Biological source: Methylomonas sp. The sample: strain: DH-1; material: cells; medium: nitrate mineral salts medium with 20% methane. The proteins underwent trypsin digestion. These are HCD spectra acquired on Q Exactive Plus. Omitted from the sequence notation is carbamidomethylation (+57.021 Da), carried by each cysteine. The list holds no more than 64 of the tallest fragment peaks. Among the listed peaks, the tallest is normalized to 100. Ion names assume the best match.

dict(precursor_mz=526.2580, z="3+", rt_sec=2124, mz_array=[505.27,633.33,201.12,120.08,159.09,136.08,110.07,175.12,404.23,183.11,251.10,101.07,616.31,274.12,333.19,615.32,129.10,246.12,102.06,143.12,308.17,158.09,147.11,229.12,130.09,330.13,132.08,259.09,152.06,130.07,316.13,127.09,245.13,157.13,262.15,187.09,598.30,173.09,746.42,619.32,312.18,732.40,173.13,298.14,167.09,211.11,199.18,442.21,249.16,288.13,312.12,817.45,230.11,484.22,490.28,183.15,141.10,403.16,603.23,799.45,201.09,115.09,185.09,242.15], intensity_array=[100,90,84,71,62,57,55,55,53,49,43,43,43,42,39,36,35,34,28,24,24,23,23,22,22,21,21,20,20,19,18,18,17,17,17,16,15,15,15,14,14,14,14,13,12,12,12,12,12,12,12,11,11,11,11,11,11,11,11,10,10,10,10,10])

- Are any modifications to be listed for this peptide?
  No, none to report.

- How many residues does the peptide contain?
  Residue count: 14.

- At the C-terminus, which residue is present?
  Arginine (R)

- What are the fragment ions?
  175.12 → y1 +R
262.15 → y2 +S
333.19 → y3 +A
404.23 → y4 +A
505.27 → y5 +T
633.33 → y6 +Q
746.42 → y7 +I
817.45 → y8 +A
229.12 → b2 +EV
158.09 → y1-NH3
245.13 → y2-NH3
615.32 → y6-H2O
616.31 → y6-NH3
308.17 → y6-H2O++
799.45 → y8-H2O
211.11 → b2-H2O
298.14 → b3-H2O
484.22 → b4-H2O
102.06 → a1
201.12 → a2
173.09 → int TA
201.09 → int EA
230.11 → int QT
242.15 → int IQ
246.12 → int SW-CO
259.09 → int EE
274.12 → int SW
288.13 → int WE-CO
312.12 → int EEA-H2O
316.13 → int WE
330.13 → int EEA
403.16 → int SWE
101.07 → immonium Q
159.09 → immonium W

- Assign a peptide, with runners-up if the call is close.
  EVSWEEAIQTAASR
ID confidence: confident, 99%

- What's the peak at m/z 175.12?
  The peak at m/z 175.12 comes from y1, that is, the last residue (R), charge 1+.

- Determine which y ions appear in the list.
  y1, y2, y3, y4, y5, y6, y7 and y8.